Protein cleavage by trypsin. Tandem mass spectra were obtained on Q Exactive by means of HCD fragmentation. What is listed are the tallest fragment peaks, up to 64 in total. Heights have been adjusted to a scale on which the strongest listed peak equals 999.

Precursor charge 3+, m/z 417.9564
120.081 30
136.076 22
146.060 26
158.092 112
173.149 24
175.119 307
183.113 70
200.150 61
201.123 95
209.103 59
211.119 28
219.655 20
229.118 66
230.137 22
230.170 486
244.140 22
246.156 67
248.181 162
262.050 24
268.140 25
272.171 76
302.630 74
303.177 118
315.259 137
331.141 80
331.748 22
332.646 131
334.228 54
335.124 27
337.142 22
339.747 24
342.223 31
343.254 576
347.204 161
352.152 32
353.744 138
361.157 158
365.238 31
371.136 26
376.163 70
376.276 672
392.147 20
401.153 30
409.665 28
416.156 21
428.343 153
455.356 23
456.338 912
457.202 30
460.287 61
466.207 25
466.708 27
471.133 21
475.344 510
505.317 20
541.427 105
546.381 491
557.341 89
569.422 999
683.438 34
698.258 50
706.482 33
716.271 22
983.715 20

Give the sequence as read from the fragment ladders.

Given a precursor m/z of 417.9564 and a charge of 3+, the neutral mass equals 1250.847 Da.

y fragments, read from the C-terminus, starting with one water and one proton (19.018):
y1 376.276: +357.258 = K(+229.16)
y2 475.344: +99.068 = V
y3 546.381: +71.037 = A
y4 683.438: +137.057 = H
Interval from the last y ion to the full peptide (MH+): 568.42 = unidentified residues

From the N-terminus, the b series, with one proton (1.007) as its origin:
b1 343.254: +342.247 = L/I with the terminal +229.16
b2 456.338: +113.084 = L/I
b3 569.422: +113.084 = L/I
b4 706.482: +137.060 = H
Gap between the last b ion and the whole peptide (MH+, less water): 527.36 = unidentified residues

(tmt)-LILHAVK(tmt) matches; calculated mass 1250.848 Da. The masses do not tell L from I, so that choice is not read from the ladders.

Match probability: 99%
Explained peaks: 376.276 is y1, 475.344 is y2, 546.381 is y3, 683.438 is y4, 342.223 is y4^2+, 343.254 is b1, 456.338 is b2, 569.422 is b3, 706.482 is b4, 353.744 is b4^2+, 315.259 is a1, 428.343 is a2, 541.427 is a3, 209.103 is int. HA, 230.170 is cleaved tag